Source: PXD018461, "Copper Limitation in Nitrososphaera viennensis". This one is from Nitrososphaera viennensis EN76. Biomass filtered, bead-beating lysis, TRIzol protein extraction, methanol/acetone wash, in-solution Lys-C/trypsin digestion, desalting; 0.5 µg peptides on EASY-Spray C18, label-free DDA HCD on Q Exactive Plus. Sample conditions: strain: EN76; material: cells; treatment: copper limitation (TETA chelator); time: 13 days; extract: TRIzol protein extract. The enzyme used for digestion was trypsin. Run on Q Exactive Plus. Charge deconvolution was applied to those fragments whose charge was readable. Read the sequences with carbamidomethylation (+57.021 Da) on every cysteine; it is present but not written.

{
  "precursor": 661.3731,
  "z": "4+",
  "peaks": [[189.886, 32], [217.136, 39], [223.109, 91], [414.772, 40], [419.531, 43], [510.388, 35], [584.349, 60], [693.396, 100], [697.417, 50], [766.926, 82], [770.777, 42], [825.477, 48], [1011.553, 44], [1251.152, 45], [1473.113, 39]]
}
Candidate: KLLNDIQWVFPLADRPYLEIAK
Chance of being right: 90%
Other candidates: none found
Chemical formula: C126H196N30O32
Calculated mass: 2641.4632 Da
Precursor error: +0.0 ppm
Explained intensity: 49%
Bond coverage: 6 of 21
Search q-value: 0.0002
Species: Nitrososphaera viennensis
Precursor neutral mass: 2641.463 Da
Residues the ladder does not order: K1-D5, P11-K22
What each peak is: {"584.349": "b5+", "693.396": "y12++", "697.417": "b6+", "766.926": "y13++", "825.477": "b7+", "1011.553": "b8+"}